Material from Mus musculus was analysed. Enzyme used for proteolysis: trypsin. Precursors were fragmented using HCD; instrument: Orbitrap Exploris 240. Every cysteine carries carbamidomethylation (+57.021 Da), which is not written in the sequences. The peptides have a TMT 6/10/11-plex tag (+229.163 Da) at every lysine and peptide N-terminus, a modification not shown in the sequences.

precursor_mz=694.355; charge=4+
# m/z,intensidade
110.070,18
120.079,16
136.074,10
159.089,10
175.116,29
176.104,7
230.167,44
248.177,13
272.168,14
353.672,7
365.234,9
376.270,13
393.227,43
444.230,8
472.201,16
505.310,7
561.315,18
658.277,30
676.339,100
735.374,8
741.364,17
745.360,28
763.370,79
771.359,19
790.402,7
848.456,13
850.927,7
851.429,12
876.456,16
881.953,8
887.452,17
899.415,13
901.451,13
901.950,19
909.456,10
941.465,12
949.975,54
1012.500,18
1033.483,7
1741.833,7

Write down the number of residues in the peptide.
19 amino acid residues.

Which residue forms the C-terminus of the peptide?
Arginine (R).

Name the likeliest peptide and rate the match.
YPADSLPTSKEDLQLWCHR, probability 0.99

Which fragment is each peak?
y1 = 175.116, y3 = 472.201, y4 = 658.277, y5 = 771.359, y6 = 899.415, y7 = 1012.500, y11²⁺ = 850.927, y12²⁺ = 901.451, y13²⁺ = 949.975, b1 = 393.227, b3 = 561.315, b4 = 676.339, b5 = 763.370, b6 = 876.456, b12²⁺ = 881.953, y13-NH3²⁺ = 941.465, b5-H2O = 745.360, a1 = 365.234, a5 = 735.374, a6 = 848.456, int(PTSKED) = 887.452, Imm-H = 110.070, Imm-Y = 136.074, Imm-W = 159.089, whole tag = 230.167, y11²⁺ 13C = 851.429, y12²⁺ 13C = 901.950

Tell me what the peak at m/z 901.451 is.
Ion: y12²⁺. m/z: 901.451. Corresponds to the last 12 residues (TSKEDLQLWCHR), charge 2+.

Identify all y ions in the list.
y1, y3, y4, y5, y6, y7, y11, y12 and y13.

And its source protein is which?
Lysocardiolipin acyltransferase 1 (Lclat1, Q3UN02), residues 250 to 268.

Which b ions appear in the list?
b1, b3, b4, b5, b6 and b12.